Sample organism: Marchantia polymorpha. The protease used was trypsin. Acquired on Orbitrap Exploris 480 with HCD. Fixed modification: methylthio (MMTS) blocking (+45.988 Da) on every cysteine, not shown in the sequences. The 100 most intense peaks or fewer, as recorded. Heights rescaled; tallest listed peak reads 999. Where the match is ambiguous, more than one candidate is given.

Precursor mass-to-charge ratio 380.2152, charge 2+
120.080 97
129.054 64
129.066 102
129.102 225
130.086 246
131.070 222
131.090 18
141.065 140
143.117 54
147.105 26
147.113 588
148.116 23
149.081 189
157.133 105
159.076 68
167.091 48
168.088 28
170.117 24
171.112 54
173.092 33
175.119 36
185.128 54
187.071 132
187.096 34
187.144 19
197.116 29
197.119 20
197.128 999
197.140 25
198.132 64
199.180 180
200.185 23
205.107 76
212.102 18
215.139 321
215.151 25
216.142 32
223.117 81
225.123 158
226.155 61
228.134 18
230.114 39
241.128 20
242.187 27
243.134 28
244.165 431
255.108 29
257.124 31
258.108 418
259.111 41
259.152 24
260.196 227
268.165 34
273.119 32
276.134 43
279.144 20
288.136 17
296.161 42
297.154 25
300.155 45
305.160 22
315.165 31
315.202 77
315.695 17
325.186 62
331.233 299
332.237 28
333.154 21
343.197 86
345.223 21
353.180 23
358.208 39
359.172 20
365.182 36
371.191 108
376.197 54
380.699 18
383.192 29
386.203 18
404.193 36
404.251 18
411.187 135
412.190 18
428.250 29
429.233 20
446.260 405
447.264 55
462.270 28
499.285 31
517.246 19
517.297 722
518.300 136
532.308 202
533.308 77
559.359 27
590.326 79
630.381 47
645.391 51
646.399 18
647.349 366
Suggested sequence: ELADAIK, probability 99%
Mods: none
Elemental formula: C33H58N8O12
Matched intensity: 46%
Bond coverage: 6 of 6
Ion assignments: 129.102 (y1-18), 130.086 (y1-17), 131.090 (y1-17 13C), 147.113 (y1), 148.116 (y1 13C), 215.139 (a2), 216.142 (a2 13C), 225.123 (b2-18), 242.187 (y2-18), 243.134 (b2), 258.108 (ADA internal), 259.111 (ADA internal 13C), 259.152 (y5^2+), 260.196 (y2), 296.161 (b3-18), 300.155 (LAD internal), 315.695 (y6^2+), 331.233 (y3), 332.237 (y3 13C), 371.191 (LADA internal), 411.187 (b4-18), 412.190 (b4-18 13C), 428.250 (y4-18), 429.233 (y4-17), 446.260 (y4), 447.264 (y4 13C), 499.285 (y5-18), 517.297 (y5), 518.300 (y5 13C), 630.381 (y6)